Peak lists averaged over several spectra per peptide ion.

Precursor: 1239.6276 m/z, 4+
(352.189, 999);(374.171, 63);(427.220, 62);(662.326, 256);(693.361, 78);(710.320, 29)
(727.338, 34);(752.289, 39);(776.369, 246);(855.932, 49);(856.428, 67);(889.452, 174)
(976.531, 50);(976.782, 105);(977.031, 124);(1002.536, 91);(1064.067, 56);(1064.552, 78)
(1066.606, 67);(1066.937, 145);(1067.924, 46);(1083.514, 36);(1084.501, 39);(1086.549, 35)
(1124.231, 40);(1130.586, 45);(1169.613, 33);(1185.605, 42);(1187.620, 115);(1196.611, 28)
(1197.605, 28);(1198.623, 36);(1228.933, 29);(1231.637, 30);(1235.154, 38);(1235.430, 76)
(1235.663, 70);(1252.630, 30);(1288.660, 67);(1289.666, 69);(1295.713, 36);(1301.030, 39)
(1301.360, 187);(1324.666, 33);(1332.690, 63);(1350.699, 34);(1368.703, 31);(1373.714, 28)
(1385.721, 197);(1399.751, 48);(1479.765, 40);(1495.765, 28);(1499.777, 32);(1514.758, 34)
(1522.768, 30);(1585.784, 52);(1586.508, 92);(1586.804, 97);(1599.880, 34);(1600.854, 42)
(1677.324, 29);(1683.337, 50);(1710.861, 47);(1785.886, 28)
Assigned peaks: y5 (662.33), y6 (776.37), y12 (1385.72), y7 (889.45), y10 (1187.62), y8 (1002.54), y12++ (693.36), y11 iso1 (1289.67), y15++ iso1 (856.43), y11 (1288.66), internal PTLD (427.22), y42+++ (1585.78), y15++ (855.93), y15 (1710.86), y9 (1130.59), y13 (1499.78), b32++ (1785.89), b22-H2O++ (1196.61)
Proposed sequence: TVPTLDN[Deamidated]WQLDLQGISDKLDGVKVVYVC[Carbamidomethyl]SPNNPTGQLINPQDFR
Estimated confidence: 70%
Alternative assignments: TVPTLDNWQLDLQGISDKLDGVKVVYVC[Carbamidomethyl]SPN[Deamidated]NPTGQLINPQDFR, probability 10%; TVPTLDNWQLDLQGISDKLDGVKVVYVC[Carbamidomethyl]SPNN[Deamidated]PTGQLINPQDFR, probability 10%
The peaks do not settle the modification site.
Protein match: Histidinol-phosphate aminotransferase (hisC, P06986)
Position in protein: 126-169

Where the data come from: Source species: Escherichia coli. Which fragmentation method? HCD.